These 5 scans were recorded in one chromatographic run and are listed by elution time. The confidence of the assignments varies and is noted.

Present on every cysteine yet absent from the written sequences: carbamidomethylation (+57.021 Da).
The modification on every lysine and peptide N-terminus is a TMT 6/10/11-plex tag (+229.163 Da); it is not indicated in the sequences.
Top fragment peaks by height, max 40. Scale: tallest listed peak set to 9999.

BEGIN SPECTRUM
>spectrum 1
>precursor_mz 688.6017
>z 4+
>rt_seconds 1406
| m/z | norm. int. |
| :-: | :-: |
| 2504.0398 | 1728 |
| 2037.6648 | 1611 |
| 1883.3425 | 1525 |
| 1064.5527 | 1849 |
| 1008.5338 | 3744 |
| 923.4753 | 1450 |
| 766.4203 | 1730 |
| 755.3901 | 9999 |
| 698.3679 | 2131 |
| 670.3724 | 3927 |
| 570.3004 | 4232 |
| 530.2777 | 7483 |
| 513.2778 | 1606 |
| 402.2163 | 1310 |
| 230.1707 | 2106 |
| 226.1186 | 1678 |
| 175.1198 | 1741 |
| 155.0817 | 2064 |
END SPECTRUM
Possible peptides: {"GDAGPAGPAGPAGNTGPLGPSGPVGPP(+15.99)GAR": "35%"}
Marked peaks:
GP internal 155.0817
y1 175.1198
AGP internal 226.1186
tag ion 230.1707
b2 402.2163
y5 513.2778
b4 530.2777
y6 570.3004
a6 670.3724
b6 698.3679
b7 755.3901
y8 766.4203
b9 923.4753
y12 1064.5527

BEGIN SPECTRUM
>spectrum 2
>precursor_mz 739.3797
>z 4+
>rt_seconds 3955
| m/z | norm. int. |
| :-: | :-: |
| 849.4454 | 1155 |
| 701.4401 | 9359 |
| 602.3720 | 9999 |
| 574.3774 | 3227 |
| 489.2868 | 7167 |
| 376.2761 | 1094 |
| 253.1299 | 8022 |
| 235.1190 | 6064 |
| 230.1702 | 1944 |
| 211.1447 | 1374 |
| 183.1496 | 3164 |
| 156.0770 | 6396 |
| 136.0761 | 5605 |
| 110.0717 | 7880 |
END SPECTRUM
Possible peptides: {"TTGIVLDSGDGVTHNVPIYEGYALPH": "60%"}
Marked peaks:
imm(H) 110.0717
imm(Y) 136.0761
y1 156.0770
PI-CO internal 183.1496
PI internal 211.1447
tag ion 230.1702
y2-H2O 235.1190
y2 253.1299
b3 489.2868
a4 574.3774
b4 602.3720
b5 701.4401

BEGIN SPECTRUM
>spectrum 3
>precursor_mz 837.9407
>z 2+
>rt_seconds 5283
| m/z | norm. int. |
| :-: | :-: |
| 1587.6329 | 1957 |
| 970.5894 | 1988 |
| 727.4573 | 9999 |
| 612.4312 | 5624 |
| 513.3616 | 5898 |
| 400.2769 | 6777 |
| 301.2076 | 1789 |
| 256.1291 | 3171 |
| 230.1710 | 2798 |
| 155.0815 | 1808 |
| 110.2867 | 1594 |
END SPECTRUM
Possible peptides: {"AVLVDLEPGTMDSV": "90%"}
Theoretical neutral mass: 1673.8749 Da; Order not shown by the fragments: L6-V14
Marked peaks:
PG internal 155.0815
tag ion 230.1710
PGT internal 256.1291
b1 301.2076
b2 400.2769
b3 513.3616
b4 612.4312
b5 727.4573

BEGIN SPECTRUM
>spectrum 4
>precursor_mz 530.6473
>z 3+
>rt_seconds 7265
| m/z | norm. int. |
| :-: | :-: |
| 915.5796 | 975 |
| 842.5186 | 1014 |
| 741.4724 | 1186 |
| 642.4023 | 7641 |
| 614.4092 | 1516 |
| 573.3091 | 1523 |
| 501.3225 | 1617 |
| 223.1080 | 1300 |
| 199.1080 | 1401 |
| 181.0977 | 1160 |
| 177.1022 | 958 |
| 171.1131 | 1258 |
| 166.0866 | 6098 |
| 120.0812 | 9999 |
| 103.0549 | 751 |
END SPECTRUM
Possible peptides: {"LGEIVTTIPTIGF": "90%"}
Theoretical neutral mass: 1588.9279 Da; Order not shown by the fragments: L1-I4, T7-I11
Marked peaks:
imm(F) 120.0812
y1 166.0866
IG internal 171.1131
PT-H2O internal 181.0977
PT internal 199.1080
y2 223.1080
a3 501.3225
a4 614.4092
b4 642.4023
b5 741.4724
b6 842.5186

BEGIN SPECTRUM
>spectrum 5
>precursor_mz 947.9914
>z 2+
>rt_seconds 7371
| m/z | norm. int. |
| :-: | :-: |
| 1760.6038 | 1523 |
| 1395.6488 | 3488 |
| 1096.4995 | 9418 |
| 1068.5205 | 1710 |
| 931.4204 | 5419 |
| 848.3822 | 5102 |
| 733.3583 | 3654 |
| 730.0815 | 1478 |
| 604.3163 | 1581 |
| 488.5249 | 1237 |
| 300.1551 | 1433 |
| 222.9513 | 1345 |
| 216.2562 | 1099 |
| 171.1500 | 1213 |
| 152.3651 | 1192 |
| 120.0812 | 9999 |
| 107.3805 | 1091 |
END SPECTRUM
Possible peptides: {"SGETEDTFIADLVVGL": "90%"}
Theoretical neutral mass: 1893.9774 Da; Order not shown by the fragments: S1-T4, T7-F8, I9-D11, L12-L16
Marked peaks:
imm(F) 120.0812
IAD internal 300.1551
b4 604.3163
b5 733.3583
b6 848.3822
b7-H2O 931.4204
b8 1096.4995
b11 1395.6488

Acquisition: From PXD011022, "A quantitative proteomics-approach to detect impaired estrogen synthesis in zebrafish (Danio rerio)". Material from Danio rerio was analysed. Zebrafish were exposed for 21 days to the aromatase inhibitor fadrozole at 0, 0.1, 1 and 10 µg/L in a fish short-term reproduction assay to link aromatase inhibition with reproductive effects. Liver and gonad proteomes of each sex were quantified by TMT-6plex, with the dose groups and replicates pooled into one multiplexed run per tissue. Tissue homogenized in urea/thiourea/CHAPS/TEAB; TCEP reduction, iodoacetamide alkylation, overnight trypsin digestion; TMT-6plex labelling and pooling; nanoLC gradient 5–95% acetonitrile, data-dependent acquisition on Q Exactive. Sample conditions: material: liver; time: 21 days exposure. Enzyme: trypsin. Acquisition was done on Q Exactive.